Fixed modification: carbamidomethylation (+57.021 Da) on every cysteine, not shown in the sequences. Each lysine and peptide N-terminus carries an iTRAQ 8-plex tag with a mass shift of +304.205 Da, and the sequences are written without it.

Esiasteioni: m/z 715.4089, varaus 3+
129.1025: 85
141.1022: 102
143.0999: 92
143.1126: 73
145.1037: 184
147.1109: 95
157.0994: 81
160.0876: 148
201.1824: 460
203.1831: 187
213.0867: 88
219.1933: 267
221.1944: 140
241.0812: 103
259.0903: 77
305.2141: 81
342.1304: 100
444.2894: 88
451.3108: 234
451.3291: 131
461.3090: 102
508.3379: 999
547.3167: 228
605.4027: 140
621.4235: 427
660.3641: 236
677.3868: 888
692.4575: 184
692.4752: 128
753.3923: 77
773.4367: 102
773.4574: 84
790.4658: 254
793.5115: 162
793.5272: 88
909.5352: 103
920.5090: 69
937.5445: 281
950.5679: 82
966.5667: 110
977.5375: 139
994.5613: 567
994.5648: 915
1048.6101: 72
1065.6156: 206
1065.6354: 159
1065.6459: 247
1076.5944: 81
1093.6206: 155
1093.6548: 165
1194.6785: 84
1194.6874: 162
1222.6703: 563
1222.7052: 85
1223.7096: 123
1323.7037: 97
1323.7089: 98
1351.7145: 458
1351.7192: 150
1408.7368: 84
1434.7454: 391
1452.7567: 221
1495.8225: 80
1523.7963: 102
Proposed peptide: RTDIFGVEETAIGK
Probability: 99%
Modifications: only the fixed ones; Molecular formula: C81[13C]14H158N24[15N]2O29; Monoisotopic mass: 2143.2098 Da; Explained intensity: 59%; Backbone bonds with an ion: 12 of 13; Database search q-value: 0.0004; Source protein: Splicing factor 3A subunit 1 (Sf3a1, Q8K4Z5); Position in protein: 471-484; Organism: Mus musculus; Residues whose order the peaks leave open: T2-D3
Peak identities: EE-H2O internal (241.08) | EE internal (259.09) | tag ion (305.21) | y1 (451.31) | b1 (461.31) | y2 (508.34) | b7²⁺ (547.32) | y3 (621.42) | b3-NH3 (660.36) | b3 (677.39) | y4 (692.46) | b11-H2O²⁺ (753.39) | b4-NH3 (773.44) | b4 (790.47) | y5 (793.51) | b5-NH3 (920.51) | b5 (937.54) | a6 (966.57) | b6-NH3 (977.54) | b6 (994.56) | a7 (1065.64) | b7-NH3 (1076.59) | b7 (1093.62) | a8 (1194.68) | b8 (1222.67) | a9 (1323.71) | b9 (1351.71) | b10-H2O (1434.75) | b10 (1452.76) | b11 (1523.80)

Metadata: The analysed material came from Mus musculus. Proteins were proteolysed with trypsin. Instrument used: TripleTOF 5600.